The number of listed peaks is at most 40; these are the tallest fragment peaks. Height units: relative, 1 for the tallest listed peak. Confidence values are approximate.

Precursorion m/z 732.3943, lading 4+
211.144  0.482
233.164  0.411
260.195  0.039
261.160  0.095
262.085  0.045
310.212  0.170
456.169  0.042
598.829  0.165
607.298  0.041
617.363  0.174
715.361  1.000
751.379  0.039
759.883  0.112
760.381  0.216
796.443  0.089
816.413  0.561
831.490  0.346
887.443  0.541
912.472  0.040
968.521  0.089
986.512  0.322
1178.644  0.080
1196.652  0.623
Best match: FINTMTQKPTVEQLVPLVATPDQDLK, 0.90
Modified residues: none
Chemical formula: C131H216N32O41S
Calculated monoisotopic mass: 2925.5521 Da
Error: -1.4 ppm
Share of listed intensity explained: 82%
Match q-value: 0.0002
Source protein: ATP synthase gamma chain (atpG, Q88BX3)
Location: 175-200
Species: Pseudomonas putida
Labelled peaks: 260.195 y2 | 715.361 y6 | 816.413 y7 | 887.443 y8 | 986.512 y9 | 1196.652 y11 | 598.829 y11++ | 261.160 b2 | 759.883 b13++ | 1178.644 y11-H2O | 751.379 b13-NH3++ | 233.164 a2 | 211.144 PL internal | 310.212 LVP internal | 456.169 PDQD internal

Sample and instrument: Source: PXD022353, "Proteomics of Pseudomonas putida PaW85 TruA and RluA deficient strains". The sample derives from Pseudomonas putida KT2440. Conditions of this sample: strain: PaW85 (KT2440 isogenic); material: whole cells; genotype: truA deletion; medium: M9 glucose + casamino acids; time: mid-log phase. The proteins had been digested by trypsin. Data were collected on LTQ Orbitrap XL.